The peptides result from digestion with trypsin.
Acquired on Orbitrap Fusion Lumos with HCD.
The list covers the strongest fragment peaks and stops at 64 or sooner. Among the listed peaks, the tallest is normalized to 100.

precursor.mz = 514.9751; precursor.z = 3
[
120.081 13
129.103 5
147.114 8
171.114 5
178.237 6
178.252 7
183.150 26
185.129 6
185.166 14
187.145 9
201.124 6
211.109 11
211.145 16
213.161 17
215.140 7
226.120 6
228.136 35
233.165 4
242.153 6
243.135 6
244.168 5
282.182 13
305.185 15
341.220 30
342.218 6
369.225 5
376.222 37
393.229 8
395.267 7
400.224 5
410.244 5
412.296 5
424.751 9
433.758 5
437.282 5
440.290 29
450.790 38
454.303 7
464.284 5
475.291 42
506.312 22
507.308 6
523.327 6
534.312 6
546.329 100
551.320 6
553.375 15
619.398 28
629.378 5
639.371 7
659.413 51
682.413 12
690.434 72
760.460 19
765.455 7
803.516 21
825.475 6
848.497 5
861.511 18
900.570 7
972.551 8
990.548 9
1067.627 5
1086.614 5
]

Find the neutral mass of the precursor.
(m/z − 1.00728) × 3 = 1541.903 Da.

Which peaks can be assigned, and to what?
- 147.114: y1+
- 305.185: y3+
- 376.222: y4+
- 475.291: y5+
- 546.329: y6+
- 659.413: y7+
- 760.460: y8+
- 861.511: y9+
- 990.548: y10+
- 228.136: b2+
- 341.220: b3+
- 440.290: b4+
- 553.375: b5+
- 682.413: b6+
- 129.103: y1-H2O+
- 972.551: y10-H2O+
- 1086.614: y11-NH3+
- 211.109: b2-NH3+
- 765.455: b7-H2O+
- 412.296: a4+
- 171.114: int(AV)
- 185.129: int(LA)
- 185.166: int(LV-CO)
- 187.145: int(TL-CO)
- 213.161: int(LV)
- 215.140: int(TL)
- 242.153: int(QL)
- 243.135: int(IE)
- 454.303: int(QLVI)

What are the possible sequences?
VQLVIETTLAVAGTK - near certain, 99%